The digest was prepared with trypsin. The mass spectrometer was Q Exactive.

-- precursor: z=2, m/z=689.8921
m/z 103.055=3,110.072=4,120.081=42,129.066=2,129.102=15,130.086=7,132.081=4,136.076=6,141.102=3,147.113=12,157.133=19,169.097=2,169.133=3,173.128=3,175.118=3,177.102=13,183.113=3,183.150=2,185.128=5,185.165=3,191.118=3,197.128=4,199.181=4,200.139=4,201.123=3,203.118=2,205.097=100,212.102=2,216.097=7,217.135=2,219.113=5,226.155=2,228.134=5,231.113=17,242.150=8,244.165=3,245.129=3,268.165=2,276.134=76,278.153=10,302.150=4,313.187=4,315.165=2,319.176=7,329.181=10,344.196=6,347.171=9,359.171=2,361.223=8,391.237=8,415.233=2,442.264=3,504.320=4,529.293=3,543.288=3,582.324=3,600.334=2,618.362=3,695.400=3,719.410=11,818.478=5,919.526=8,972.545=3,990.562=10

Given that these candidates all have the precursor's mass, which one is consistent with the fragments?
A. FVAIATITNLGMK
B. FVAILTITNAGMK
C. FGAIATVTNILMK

FGAIATVTNILMK, candidate C. b and y ions matched in the spectrum: 2 for A, 2 for B and 11 for C.

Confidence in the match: 0.99
Peak assignments: 147.113 y1, 278.153 y2, 391.237 y3, 504.320 y4, 618.362 y5, 719.410 y6, 818.478 y7, 919.526 y8, 990.562 y9, 205.097 b2, 276.134 b3, 129.102 y1-H2O, 130.086 y1-NH3, 972.545 y9-H2O, 543.288 b6-H2O, 177.102 a2, 129.066 GA internal, 157.133 AI-CO internal, 173.128 TV-CO internal, 183.113 TV-H2O internal, 185.128 AI internal, 200.139 NI-CO internal, 201.123 TV internal, 216.097 TN internal, 217.135 LM-CO internal, 228.134 NI internal, 242.150 GAI internal, 245.129 LM internal, 313.187 GAIA internal, 315.165 VTN internal, 329.181 TNI internal, 442.264 TNIL internal, 120.081 F immonium